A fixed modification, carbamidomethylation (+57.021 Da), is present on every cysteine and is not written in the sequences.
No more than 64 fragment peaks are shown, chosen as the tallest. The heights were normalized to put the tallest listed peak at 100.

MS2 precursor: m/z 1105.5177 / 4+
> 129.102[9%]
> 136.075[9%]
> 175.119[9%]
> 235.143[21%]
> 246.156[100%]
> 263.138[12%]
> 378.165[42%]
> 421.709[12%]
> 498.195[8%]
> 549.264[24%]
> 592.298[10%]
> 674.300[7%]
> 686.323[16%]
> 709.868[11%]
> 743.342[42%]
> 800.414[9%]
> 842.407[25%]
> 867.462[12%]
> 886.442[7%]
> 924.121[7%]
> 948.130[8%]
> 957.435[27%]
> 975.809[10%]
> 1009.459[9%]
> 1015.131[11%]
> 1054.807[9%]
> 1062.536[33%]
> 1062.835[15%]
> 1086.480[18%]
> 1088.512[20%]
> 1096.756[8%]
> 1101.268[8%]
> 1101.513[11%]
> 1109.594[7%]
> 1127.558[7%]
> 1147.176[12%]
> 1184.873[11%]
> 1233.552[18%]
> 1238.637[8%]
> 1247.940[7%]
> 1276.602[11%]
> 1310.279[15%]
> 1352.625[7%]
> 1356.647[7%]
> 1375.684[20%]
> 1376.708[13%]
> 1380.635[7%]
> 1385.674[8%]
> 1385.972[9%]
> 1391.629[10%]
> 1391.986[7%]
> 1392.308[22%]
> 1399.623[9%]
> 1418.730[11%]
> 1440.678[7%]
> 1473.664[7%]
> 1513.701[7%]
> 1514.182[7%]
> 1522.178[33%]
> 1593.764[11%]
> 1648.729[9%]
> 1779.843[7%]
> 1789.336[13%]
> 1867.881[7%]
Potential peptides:
- VYDLTKFLEEHPGGEEVLREQAGGDATENFEDVGHSTDAR at M+1: 90%
Monoisotopic mass: 4417.0371 Da
Intensity explained: 59%
Peaks accounted for:
175.119: y1
246.156: y2
549.264: y5
686.323: y6
743.342: y7
842.407: y8
421.709: y8^2
957.435: y9
1086.480: y10
1233.552: y11
674.300: y12^2
1648.729: y15
1473.664: y28^2
1522.178: y29^2
1015.131: y29^3
1385.972: y38^3
263.138: b2
378.165: b3
592.298: b5
867.462: b7
1109.594: b9
1238.637: b10
1375.684: b11
1385.674: b25^2
924.121: b25^3
1391.629: b38^3
1779.843: b32-H2O^2
235.143: a2
136.075: immonium Y

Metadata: Taxon: Homo sapiens. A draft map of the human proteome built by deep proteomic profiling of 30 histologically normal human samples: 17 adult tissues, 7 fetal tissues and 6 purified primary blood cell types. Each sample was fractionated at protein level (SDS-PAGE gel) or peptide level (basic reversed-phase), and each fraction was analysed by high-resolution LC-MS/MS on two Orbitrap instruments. Experimental condition: clinical group: histologically normal; time: fetal; material: ovary; extract: basic reversed-phase peptide fractionation; method: basic reversed-phase fractionation, LTQ Orbitrap Elite; fraction: 21. Cleaved with trypsin. MS/MS fragmentation: HCD.